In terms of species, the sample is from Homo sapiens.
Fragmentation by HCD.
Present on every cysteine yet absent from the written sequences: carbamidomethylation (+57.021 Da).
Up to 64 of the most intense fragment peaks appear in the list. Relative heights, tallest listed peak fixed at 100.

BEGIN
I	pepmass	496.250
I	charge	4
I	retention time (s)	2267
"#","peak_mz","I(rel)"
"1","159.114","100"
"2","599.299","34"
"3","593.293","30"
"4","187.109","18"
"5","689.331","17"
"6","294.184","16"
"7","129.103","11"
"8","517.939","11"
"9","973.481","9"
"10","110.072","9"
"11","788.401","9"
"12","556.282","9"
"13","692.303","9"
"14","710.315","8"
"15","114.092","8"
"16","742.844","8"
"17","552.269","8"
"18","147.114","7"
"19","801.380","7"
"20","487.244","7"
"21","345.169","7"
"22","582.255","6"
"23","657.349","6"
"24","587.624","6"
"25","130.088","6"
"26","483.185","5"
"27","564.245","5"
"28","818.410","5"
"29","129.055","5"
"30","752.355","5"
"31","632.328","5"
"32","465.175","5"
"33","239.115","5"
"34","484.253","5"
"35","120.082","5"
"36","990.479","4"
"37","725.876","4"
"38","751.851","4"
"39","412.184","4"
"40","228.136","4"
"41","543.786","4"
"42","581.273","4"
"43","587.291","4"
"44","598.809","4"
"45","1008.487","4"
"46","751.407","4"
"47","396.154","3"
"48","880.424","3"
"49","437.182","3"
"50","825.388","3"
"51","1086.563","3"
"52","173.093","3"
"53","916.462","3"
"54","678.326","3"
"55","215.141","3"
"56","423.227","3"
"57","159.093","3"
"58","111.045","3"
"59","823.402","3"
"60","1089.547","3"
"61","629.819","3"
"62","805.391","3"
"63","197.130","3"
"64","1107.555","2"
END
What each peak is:
147.114	y1 +K
294.184	y2 +F
423.227	y3 +E
552.269	y4 +E
689.331	y5 +H
345.169	y5++
788.401	y6 +V
916.462	y7 +Q
973.481	y8 +G
487.244	y8++
1086.563	y9 +I
543.786	y9++
657.349	y11++ +VQ
725.876	y12++ +H
484.253	y12+++
517.939	y13+++ +T
556.282	y14+++ +D
599.299	y15+++ +E
187.109	b2 +SV
129.103	y1-H2O
130.088	y1-NH3
598.809	y10-H2O++
159.114	a2
228.136	int. VQ
239.115	int. TH
396.154	int. HEE
483.185	int. EDTH
110.072	immonium H
120.082	immonium F
Possible identities:
* SVEDTHVQIGQVHEEFK: very high, 99%
Modifications: none
Calculated mass: 1980.9541 Da
Intensity explained: 65%
Bond coverage: 14 of 16
Source protein: F-BAR domain only protein 1 (FCHO1, O14526)
Residues: 221-237
Species: Homo sapiens
Precursor neutral mass: 1980.971 Da
Residues the ladder does not order: S1-V2, V7-Q8